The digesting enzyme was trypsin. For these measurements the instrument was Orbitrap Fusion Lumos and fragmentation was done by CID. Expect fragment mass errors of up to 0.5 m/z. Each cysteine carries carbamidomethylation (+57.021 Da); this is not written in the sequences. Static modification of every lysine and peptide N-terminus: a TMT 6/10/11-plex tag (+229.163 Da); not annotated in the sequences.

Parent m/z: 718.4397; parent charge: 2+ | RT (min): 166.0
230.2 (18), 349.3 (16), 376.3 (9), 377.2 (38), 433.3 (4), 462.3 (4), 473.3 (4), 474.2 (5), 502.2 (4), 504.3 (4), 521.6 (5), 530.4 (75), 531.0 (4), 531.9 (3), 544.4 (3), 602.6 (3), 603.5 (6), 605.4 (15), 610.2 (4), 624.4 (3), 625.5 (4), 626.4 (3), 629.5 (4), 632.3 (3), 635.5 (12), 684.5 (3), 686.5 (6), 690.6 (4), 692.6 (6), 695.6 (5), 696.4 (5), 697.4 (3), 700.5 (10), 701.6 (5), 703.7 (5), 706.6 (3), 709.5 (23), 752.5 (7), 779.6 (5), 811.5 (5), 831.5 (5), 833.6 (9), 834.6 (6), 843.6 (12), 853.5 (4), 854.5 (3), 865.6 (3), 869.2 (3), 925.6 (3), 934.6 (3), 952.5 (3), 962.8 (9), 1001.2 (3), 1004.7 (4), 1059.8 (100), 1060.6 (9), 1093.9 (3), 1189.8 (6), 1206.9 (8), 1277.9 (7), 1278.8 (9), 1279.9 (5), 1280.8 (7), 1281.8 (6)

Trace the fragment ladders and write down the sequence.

Since the precursor at m/z 718.4397 has charge 2+, its neutral mass is 1434.865 Da.

y ions in order from the C-terminus, measured from water plus a proton (19.018):
y1 376.3: +357.3 = K(+229.16)
y2 504.3: +128.0 = Q
y3 605.4: +101.1 = T
y4 752.5: +147.1 = F
y5 865.6: +113.1 = L/I
y6 962.8: +97.2 = P
y7 1059.8: +97.0 = P
Intact peptide (MH+) less the final y ion: 376.1 = F with the terminal +229.16

b series, N-terminal residue first, counted from a proton (1.007):
b1 377.2: +376.2 = F with the terminal +229.16
b2 474.2: +97.0 = P
b4 684.5: +210.3 = maybe L/I + P; order not shown
b5 831.5: +147.0 = F
From the last b ion to the whole peptide (MH+, less water): 586.4 = a gap (residues unknown)

Matched peptide: FPPLFTQK. Calculated mass: 1434.864 Da. Note that the steps do not separate L from I.

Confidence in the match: 0.99
Annotation:
349.3 → a1
376.3 → y1
377.2 → b1
433.3 → y5 2+
474.2 → b2
504.3 → y2
530.4 → y7 2+
605.4 → y3
684.5 → b4
709.5 → precursor-H2O 2+
752.5 → y4
831.5 → b5
865.6 → y5
962.8 → y6
1059.8 → y7